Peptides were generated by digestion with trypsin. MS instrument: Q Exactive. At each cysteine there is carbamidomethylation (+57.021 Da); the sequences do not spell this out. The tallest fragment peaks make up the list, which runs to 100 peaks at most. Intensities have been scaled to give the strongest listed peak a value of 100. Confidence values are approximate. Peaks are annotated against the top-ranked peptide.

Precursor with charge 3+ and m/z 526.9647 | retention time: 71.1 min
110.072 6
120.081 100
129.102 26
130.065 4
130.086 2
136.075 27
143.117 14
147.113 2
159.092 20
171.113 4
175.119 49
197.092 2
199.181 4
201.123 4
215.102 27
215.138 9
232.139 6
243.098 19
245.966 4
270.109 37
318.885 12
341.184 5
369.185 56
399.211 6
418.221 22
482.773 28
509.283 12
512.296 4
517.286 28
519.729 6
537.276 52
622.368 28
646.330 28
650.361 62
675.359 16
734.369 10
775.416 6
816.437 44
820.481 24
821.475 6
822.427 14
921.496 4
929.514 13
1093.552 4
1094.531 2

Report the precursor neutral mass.
From (m/z − 1.00728) × 3 we get 1577.872 Da.

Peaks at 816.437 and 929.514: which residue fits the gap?
The gap is 113.077, which matches leucine or isoleucine (L/I), residue mass 113.084.

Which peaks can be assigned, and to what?
y1	175.119
y2	232.139
y3	418.221
y4	517.286
y5	646.330
y7	816.437
y8	929.514
b3	369.185
b5	537.276
b6	650.361
b8	820.481
a5	509.283
a6	622.368
internal LG-CO	143.117
internal LG	171.113
W immonium	159.092

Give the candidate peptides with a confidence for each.
- RPDPAILGLEVWGR - secure

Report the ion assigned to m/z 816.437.
Peak at m/z 816.437, assigned y7: the last 7 residues (GLEVWGR), charge 1+.